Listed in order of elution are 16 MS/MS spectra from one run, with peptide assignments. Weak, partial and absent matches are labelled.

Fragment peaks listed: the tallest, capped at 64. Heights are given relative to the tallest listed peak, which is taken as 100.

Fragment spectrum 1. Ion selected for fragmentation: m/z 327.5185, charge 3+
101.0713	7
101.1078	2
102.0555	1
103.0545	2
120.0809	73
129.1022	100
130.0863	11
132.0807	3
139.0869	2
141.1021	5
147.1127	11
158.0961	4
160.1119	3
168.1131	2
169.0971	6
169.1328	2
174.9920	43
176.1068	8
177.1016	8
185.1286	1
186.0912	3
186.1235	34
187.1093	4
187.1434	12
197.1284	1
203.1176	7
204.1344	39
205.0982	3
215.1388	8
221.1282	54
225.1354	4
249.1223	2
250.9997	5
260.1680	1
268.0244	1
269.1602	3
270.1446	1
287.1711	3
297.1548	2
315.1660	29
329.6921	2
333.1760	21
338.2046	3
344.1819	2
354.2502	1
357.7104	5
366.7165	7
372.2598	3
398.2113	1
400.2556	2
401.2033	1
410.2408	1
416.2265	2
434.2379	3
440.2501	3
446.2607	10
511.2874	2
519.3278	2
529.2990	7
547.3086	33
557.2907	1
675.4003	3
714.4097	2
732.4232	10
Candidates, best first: {"TFGKTIEGK": "99%"}
Modifications: none | Stretches of unproven order: none
Peak assignments: 129.1022 [y1-H2O] | 120.0809 [imm. F] | 221.1282 [a2] | 204.1344 [y2] | 186.1235 [y2-H2O] | 547.3086 [y5] | 315.1660 [y3-H2O] | 333.1760 [y3] | 187.1434 [internal-TI-CO] | 130.0863 [y1-NH3] | 147.1127 [y1] | 446.2607 [y4] | 732.4232 [y7] | 177.1016 [internal-FG-CO] | 215.1388 [internal-TI] | 366.7165 [y7 2+] | 529.2990 [y5-H2O] | 357.7104 [y7-H2O 2+] | 187.1093 [y2-NH3] | 675.4003 [y6] | 287.1711 [internal-GKT] | 338.2046 [y6 2+] | 269.1602 [internal-GKT-H2O] | 440.2501 [y8 2+] | 434.2379 [b4] | 205.0982 [internal-FG] | 344.1819 [internal-TIE] | 249.1223 [b2] | 329.6921 [y6-NH3 2+] | 400.2556 [internal-GKTI] | 101.1078 [imm. K] | 714.4097 [y7-H2O] | 416.2265 [b4-H2O] | 197.1284 [internal-TI-H2O] | 102.0555 [imm. E] | 401.2033 [internal-TIEG]

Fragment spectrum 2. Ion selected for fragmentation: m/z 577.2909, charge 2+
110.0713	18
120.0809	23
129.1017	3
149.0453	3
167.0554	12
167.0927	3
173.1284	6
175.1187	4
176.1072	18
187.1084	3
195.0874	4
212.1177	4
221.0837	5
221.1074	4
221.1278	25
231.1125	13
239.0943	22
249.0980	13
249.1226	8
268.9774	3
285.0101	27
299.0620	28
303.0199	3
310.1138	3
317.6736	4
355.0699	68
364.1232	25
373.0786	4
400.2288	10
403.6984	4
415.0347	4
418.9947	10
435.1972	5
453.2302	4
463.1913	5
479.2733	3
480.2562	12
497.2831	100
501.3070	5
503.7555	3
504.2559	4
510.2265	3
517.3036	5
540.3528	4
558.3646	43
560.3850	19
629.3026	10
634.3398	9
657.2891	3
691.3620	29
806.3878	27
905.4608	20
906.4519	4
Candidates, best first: {"FTVDGHPPQR": "99%"}
Modifications: none | Stretches of unproven order: P8-Q9
Peak assignments: 497.2831 [y4] | 691.3620 [y6] | 806.3878 [y7] | 221.1278 [a2] | 120.0809 [imm. F] | 905.4608 [y8] | 110.0713 [imm. H] | 231.1125 [b2-H2O] | 480.2562 [y4-NH3] | 400.2288 [y3] | 634.3398 [y5] | 249.1226 [b2] | 195.0874 [internal-GH] | 175.1187 [y1] | 453.2302 [y8 2+] | 403.6984 [y7 2+] | 317.6736 [y5 2+] | 167.0927 [internal-GH-CO] | 503.7555 [y9 2+] | 310.1138 [internal-DGH] | 479.2733 [y4-H2O]

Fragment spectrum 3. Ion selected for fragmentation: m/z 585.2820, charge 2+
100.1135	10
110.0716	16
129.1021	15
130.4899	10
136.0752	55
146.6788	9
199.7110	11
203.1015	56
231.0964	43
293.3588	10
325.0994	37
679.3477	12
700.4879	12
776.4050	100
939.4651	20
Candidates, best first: {"TEYPYQNVR": "80%"}
Peak assignments: 776.4050 [y6] | 203.1015 [a2] | 136.0752 [imm. Y] | 231.0964 [b2] | 939.4651 [y7] | 679.3477 [y5]

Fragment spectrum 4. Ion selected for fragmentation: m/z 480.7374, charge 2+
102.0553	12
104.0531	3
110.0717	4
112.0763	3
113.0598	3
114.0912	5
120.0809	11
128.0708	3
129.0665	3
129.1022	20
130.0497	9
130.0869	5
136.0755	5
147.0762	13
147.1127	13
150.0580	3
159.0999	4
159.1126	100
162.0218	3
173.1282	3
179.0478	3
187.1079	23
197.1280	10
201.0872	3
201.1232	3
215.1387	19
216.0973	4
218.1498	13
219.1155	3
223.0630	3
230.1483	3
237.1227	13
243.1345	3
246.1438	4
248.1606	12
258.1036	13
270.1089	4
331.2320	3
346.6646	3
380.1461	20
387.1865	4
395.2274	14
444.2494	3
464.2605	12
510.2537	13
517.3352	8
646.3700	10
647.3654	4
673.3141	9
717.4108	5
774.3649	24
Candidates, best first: {"SVTYDFTK": "95%"}
Modifications: none | Stretches of unproven order: S1-V2
Peak assignments: 159.1126 [a2] | 774.3649 [y6] | 187.1079 [b2] | 129.1022 [y1-H2O] | 380.1461 [internal-TYD] | 395.2274 [y3] | 510.2537 [y4] | 147.1127 [y1] | 248.1606 [y2] | 120.0809 [imm. F] | 673.3141 [y5] | 130.0869 [y1-NH3] | 136.0755 [imm. Y] | 201.1232 [internal-VT] | 173.1282 [internal-VT-CO] | 230.1483 [y2-H2O]

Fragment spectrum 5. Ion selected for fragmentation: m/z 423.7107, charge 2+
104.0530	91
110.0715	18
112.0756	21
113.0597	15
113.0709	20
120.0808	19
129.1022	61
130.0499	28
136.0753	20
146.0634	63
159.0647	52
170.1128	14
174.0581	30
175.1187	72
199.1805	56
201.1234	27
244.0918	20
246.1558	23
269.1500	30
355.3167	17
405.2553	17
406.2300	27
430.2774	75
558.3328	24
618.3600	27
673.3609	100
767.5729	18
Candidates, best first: {"(+42.01)-MDQALAR": "90%"}
Modifications: acetylation on the N-terminus | Stretches of unproven order: A4-L5
Peak assignments: 673.3609 [y6] | 104.0530 [imm. M] | 430.2774 [y4] | 175.1187 [y1] | 146.0634 [a1] | 174.0581 [b1] | 558.3328 [y5] | 246.1558 [y2] | 244.0918 [internal-DQ]

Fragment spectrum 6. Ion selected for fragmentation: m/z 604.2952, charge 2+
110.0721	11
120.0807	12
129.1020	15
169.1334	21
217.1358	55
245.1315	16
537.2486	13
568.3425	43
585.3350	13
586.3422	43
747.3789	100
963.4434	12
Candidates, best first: {"IMTDPISGMSR": "75%"}
Peak assignments: 747.3789 [y7] | 217.1358 [a2] | 245.1315 [b2] | 537.2486 [y5] | 963.4434 [y9]

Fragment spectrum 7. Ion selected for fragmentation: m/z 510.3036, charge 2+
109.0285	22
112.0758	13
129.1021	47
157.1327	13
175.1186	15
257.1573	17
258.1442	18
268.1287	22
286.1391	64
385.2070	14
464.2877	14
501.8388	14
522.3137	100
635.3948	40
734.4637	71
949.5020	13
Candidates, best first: {"(+42.01)-GSVVLPHLR": "95%"}
Modifications: acetylation on the N-terminus | Stretches of unproven order: G1-V3, P6-L8
Peak assignments: 522.3137 [y4] | 734.4637 [y6] | 286.1391 [b3] | 635.3948 [y5] | 268.1287 [b3-H2O] | 258.1442 [a3] | 175.1186 [y1] | 385.2070 [b4]

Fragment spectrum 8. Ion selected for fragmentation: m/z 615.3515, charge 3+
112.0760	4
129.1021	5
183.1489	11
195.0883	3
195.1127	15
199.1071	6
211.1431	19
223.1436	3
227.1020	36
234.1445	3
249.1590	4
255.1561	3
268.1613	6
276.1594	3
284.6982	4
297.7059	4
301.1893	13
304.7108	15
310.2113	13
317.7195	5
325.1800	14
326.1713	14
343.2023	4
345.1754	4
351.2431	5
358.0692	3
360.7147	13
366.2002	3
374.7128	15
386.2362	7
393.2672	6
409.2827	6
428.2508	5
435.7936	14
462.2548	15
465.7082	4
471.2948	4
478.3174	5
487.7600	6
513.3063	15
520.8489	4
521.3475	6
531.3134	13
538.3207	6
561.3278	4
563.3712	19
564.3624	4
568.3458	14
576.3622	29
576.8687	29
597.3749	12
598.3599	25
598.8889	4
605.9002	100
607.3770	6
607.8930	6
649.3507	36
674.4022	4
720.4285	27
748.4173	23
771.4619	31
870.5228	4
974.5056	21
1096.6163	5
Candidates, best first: {"GHRIANVPEVPLVVESK": "99%"}
Modifications: none | Stretches of unproven order: G1-H2, R3-A5, P8-E9, V14-E15, S16-K17
Peak assignments: 649.3507 [b6] | 771.4619 [y7] | 720.4285 [a7] | 598.3599 [y11 2+] | 748.4173 [b7] | 974.5056 [b9] | 374.7128 [b7 2+] | 462.2548 [y4] | 325.1800 [b6 2+] | 326.1713 [internal-VPE] | 310.2113 [internal-VPL] | 386.2362 [y7 2+] | 487.7600 [b9 2+] | 268.1613 [b5 2+] | 538.3207 [internal-PLVVE] | 409.2827 [internal-VPLV] | 1096.6163 [y10] | 129.1021 [y1-H2O] | 561.3278 [y5] | 345.1754 [y3-H2O] | 870.5228 [y8] | 674.4022 [y6] | 366.2002 [b7-NH3 2+] | 234.1445 [y2] | 195.0883 [b2]

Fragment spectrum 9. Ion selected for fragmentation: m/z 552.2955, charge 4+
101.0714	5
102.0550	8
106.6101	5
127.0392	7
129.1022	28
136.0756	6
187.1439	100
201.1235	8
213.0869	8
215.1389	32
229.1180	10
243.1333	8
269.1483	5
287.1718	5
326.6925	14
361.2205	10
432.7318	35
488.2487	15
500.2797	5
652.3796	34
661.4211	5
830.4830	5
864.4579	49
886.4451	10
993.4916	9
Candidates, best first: {"TLTGKEIELDIEPDYKVSR": "90%"}
Modifications: none | Stretches of unproven order: T1-L2, T3-I11, P13-D14, Y15-K16, V17-R19
Peak assignments: 187.1439 [a2] | 864.4579 [y7] | 432.7318 [y7 2+] | 652.3796 [y5] | 215.1389 [b2] | 488.2487 [y8-H2O 2+] | 326.6925 [y5 2+] | 361.2205 [y3] | 229.1180 [internal-LD] | 993.4916 [y8] | 243.1333 [internal-EI] | 102.0550 [imm. E] | 213.0869 [internal-PD] | 201.1235 [internal-LD-CO] | 136.0756 [imm. Y] | 287.1718 [internal-TGK]

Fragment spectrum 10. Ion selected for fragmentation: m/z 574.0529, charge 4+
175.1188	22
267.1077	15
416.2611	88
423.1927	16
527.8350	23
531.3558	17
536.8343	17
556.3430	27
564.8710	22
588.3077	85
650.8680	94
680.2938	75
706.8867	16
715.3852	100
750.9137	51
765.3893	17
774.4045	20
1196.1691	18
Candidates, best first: {"GVHEEAGLAETGRVLSVGDGIAR": "90%"}
Modifications: none | Stretches of unproven order: G1-E4, E5-G7, T11-L15, S16-V17, G18-D19, G20-A22
Peak assignments: 715.3852 [y14 2+] | 650.8680 [y13 2+] | 416.2611 [y4] | 588.3077 [y6] | 680.2938 [b7] | 750.9137 [y15 2+] | 175.1188 [y1] | 774.4045 [y8] | 706.8867 [y14-NH3 2+] | 423.1927 [b4] | 267.1077 [internal-HE]

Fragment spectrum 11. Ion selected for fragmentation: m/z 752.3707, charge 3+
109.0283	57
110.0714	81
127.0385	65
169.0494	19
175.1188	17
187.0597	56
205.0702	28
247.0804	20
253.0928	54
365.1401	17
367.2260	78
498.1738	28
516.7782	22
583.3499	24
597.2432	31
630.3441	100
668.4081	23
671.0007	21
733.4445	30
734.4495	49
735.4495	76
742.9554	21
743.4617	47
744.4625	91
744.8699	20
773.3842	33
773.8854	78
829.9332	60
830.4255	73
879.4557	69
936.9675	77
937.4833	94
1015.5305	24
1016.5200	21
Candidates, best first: {"NMHDVIGNDGAVPSDFRALAR": "90%"}
Modifications: none | Stretches of unproven order: N1-H3, N8-D9, G10-V12, P13-D15, F16-A20
Peak assignments: 630.3441 [y12 2+] | 110.0714 [imm. H] | 367.2260 [y6 2+] | 936.9675 [y18 2+] | 879.4557 [y17 2+] | 829.9332 [y16 2+] | 253.0928 [internal-HD] | 773.3842 [y15 2+] | 597.2432 [b5] | 733.4445 [y6] | 498.1738 [b4] | 1015.5305 [y9-NH3] | 516.7782 [y9 2+] | 744.8699 [y14 2+] | 365.1401 [b3-H2O] | 175.1188 [y1]

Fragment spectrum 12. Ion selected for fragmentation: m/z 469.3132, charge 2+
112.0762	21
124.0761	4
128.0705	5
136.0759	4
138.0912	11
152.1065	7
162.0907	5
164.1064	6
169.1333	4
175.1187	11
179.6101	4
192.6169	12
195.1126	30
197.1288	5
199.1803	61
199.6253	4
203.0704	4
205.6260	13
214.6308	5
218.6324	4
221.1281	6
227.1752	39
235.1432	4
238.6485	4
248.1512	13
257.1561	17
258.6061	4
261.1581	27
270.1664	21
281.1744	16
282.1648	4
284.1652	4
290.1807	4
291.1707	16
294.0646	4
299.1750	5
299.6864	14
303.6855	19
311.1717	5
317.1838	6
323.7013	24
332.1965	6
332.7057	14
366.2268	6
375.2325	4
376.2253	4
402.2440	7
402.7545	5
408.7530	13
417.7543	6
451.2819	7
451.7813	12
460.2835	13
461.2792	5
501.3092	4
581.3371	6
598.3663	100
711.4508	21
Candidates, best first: {"LLIPVNLR": "80%"}
Peak assignments: 598.3663 [y5] | 199.1803 [a2] | 227.1752 [b2] | 711.4508 [y6] | 291.1707 [y5-NH3 2+] | 299.6864 [y5 2+] | 175.1187 [y1] | 402.2440 [y3] | 581.3371 [y5-NH3] | 311.1717 [internal-PVN] | 501.3092 [y4]

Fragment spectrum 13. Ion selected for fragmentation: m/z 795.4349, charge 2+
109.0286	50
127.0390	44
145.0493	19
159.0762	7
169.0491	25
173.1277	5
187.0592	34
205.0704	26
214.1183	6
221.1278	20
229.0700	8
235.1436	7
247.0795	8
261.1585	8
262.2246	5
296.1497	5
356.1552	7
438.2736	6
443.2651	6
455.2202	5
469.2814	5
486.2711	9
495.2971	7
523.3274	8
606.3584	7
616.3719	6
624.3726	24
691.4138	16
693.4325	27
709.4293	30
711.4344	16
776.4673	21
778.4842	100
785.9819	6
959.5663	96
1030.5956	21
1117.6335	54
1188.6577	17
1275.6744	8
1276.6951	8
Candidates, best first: {"VGGTSASAPVFAAIVSR": "90%"}
Modifications: none | Stretches of unproven order: V1-G3, P9-F11, A12-R17
Peak assignments: 959.5663 [y9] | 1117.6335 [y11] | 1030.5956 [y10] | 1188.6577 [y12] | 486.2711 [internal-PVFAA] | 1275.6744 [y13] | 616.3719 [y6] | 214.1183 [b3] | 455.2202 [b6-H2O]

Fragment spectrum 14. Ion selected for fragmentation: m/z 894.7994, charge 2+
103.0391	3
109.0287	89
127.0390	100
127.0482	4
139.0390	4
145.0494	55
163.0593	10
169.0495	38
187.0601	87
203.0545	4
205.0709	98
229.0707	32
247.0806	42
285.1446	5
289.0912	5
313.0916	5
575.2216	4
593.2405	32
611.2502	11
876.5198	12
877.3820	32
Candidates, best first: none found

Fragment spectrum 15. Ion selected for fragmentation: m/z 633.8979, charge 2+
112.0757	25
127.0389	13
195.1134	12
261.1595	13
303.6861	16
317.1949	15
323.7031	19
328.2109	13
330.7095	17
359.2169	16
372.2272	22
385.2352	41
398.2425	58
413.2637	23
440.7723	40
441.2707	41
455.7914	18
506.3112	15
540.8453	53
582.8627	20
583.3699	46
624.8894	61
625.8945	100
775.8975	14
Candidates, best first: none found

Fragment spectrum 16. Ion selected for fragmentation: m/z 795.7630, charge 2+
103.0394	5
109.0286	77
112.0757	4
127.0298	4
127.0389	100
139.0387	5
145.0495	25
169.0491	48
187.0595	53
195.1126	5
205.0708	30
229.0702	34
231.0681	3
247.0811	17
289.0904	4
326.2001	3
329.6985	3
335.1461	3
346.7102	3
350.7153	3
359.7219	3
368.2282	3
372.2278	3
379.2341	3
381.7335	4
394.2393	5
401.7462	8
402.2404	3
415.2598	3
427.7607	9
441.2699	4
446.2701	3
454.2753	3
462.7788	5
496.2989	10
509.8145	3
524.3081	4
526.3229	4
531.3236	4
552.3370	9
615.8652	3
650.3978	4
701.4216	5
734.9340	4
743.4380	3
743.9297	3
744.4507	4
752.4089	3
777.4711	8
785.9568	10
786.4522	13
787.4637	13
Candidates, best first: unassigned

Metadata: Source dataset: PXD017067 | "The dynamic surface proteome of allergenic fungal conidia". Enzymatic digestion was performed using trypsin. MS used: Q Exactive.